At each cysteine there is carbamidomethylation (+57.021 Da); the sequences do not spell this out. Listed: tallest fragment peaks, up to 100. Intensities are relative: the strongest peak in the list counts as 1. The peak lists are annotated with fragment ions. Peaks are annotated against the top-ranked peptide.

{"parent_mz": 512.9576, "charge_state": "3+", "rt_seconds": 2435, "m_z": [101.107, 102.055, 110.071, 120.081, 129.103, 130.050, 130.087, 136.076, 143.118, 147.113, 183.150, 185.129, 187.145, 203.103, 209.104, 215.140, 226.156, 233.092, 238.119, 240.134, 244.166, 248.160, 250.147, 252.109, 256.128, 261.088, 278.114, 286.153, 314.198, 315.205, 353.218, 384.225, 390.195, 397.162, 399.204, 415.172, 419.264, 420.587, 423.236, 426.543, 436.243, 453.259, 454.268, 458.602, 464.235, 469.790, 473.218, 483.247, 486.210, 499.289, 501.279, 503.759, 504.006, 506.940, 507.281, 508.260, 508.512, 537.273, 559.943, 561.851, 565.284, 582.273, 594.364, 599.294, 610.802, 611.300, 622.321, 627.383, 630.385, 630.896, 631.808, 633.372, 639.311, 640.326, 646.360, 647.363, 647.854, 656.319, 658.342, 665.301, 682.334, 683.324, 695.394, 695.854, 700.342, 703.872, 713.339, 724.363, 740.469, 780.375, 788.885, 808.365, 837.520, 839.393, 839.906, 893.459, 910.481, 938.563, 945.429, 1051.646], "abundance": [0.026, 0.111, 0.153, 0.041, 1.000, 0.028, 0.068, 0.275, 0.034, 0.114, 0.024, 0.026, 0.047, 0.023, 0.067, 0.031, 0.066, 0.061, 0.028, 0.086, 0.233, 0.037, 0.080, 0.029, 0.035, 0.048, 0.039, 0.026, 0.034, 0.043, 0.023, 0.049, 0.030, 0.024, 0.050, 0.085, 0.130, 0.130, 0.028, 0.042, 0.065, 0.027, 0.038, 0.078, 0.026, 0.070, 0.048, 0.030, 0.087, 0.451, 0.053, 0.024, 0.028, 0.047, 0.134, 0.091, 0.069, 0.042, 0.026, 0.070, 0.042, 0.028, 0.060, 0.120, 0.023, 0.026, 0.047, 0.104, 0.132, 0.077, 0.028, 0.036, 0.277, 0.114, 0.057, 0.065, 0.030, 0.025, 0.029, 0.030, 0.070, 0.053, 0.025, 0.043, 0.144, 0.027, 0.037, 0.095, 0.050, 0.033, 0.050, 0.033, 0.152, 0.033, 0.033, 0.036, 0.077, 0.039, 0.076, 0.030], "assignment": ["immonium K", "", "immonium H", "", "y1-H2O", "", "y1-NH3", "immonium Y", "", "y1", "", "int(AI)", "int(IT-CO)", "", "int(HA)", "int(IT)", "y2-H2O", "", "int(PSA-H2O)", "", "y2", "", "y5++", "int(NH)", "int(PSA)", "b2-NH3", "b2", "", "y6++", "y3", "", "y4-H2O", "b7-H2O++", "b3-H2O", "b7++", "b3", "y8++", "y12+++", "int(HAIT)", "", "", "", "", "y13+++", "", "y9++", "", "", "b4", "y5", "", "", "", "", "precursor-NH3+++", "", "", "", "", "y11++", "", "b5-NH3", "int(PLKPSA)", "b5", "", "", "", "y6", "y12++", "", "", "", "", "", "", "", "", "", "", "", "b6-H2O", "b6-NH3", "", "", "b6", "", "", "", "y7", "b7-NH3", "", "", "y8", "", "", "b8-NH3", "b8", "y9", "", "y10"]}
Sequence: YNHAITPLKPSAPK 0.99
Modifications: none
Precursor mass error: +3.2 ppm
Explained intensity: 67%
Backbone bonds with an ion: 12 of 13
Likely co-fragmented peptide: EKLTEGLGFKHDQESTTK, charge 4, m/z 512.76; its peaks: 248.16 -> y2 | 436.24 -> y4 | 565.28 -> y5 | 658.34 -> b6 | 808.37 -> y7 | 945.43 -> y8

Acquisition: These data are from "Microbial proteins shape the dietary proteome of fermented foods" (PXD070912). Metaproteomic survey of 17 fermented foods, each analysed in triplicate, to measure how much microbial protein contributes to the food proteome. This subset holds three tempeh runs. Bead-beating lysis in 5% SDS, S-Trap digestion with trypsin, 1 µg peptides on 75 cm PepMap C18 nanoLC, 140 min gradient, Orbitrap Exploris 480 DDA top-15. The sample: material: tempeh; extract: SDS lysate, S-Trap tryptic peptides. The protease used was trypsin. MS instrument: Orbitrap Exploris 480 | fragmentation: HCD.